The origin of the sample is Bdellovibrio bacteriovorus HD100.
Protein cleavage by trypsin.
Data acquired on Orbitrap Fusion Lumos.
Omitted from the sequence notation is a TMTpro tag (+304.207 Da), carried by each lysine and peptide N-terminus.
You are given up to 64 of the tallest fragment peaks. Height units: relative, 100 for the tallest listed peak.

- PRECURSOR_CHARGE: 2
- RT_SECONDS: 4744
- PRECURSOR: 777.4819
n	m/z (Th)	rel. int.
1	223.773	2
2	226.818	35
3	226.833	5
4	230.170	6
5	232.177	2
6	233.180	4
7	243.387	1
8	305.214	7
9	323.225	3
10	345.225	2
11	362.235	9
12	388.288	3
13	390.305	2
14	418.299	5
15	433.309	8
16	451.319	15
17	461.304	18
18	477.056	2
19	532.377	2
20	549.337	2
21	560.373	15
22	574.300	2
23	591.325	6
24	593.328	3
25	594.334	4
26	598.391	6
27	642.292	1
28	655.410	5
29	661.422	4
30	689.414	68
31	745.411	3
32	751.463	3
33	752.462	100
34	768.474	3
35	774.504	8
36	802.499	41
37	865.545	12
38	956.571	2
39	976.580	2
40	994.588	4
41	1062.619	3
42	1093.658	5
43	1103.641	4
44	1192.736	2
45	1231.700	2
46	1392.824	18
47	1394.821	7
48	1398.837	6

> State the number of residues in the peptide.
Number of residues: 9.

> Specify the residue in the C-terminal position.
Lysine, written K.

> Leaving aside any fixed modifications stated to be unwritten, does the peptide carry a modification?
None to report.

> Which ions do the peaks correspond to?
y1 = 451.32 | y2 = 598.39 | y3 = 655.41 | y4 = 752.46 | y5 = 865.55 | y6 = 994.59 | y7 = 1093.66 | b1 = 362.24 | b2 = 461.30 | b3 = 560.37 | b4 = 689.41 | b5 = 802.50 | b7 = 956.57 | b8 = 1103.64 | y6-H2O = 976.58 | a2 = 433.31 | a3 = 532.38 | a4 = 661.42 | a5 = 774.50 | precursor-H2O^2+ = 768.47 | cleaved tag = 305.21

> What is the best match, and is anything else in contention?
GVVEIPGFK (99%)

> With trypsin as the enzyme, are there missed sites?
There are none.

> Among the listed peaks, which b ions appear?
b1, b2, b3, b4, b5, b7 and b8.

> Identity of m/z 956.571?
The ion b7 gives the peak at m/z 956.571; it corresponds to the first 7 residues (GVVEIPG), charge 1+.

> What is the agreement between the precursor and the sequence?
Calculated m/z 777.4810 implies an error of +1.2 ppm.